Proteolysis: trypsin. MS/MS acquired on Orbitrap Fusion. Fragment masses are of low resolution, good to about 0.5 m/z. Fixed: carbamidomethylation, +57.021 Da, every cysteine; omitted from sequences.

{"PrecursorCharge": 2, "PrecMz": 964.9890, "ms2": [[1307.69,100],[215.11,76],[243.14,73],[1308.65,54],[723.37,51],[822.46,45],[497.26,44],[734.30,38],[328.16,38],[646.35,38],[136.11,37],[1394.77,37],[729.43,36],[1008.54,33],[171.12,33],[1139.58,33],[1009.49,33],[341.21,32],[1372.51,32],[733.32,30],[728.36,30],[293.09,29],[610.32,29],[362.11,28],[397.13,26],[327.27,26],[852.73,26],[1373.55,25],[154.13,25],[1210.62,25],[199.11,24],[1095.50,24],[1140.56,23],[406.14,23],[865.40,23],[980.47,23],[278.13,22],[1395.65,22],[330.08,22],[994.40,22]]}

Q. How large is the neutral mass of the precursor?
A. Multiplying (m/z − 1.00728) by 2 gives a neutral mass of 1927.963 Da.

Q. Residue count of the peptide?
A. It has 16 residues.

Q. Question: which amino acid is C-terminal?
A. Arginine, i.e. R.

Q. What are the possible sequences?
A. EIYESPAMWVLIQGHR, confident, 99%

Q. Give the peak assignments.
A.
| m/z | ion |
|---|---|
| 136.11 | Imm-Y |
| 215.11 | a2 |
| 243.14 | b2 |
| 406.14 | b3 |
| 497.26 | y4 |
| 610.32 | y5 |
| 723.37 | y6 |
| 822.46 | y7 |
| 1008.54 | y8 |
| 1139.58 | y9 |
| 1140.56 | y9 iso1 |
| 1210.62 | y10 |
| 1307.69 | y11 |
| 1308.65 | y11 iso1 |
| 1394.77 | y12 |
| 1395.65 | y12 iso1 |

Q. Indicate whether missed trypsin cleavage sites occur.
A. The peptide contains none.

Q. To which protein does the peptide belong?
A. Argininosuccinate synthase (argG, Q117P0), residues 272 to 287.

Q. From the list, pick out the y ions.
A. y4, y5, y6, y7, y8, y9, y10, y11 and y12.

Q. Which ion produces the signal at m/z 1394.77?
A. The ion y12 accounts for m/z 1394.77: the last 12 residues (SPAMWVLIQGHR), charge 1+.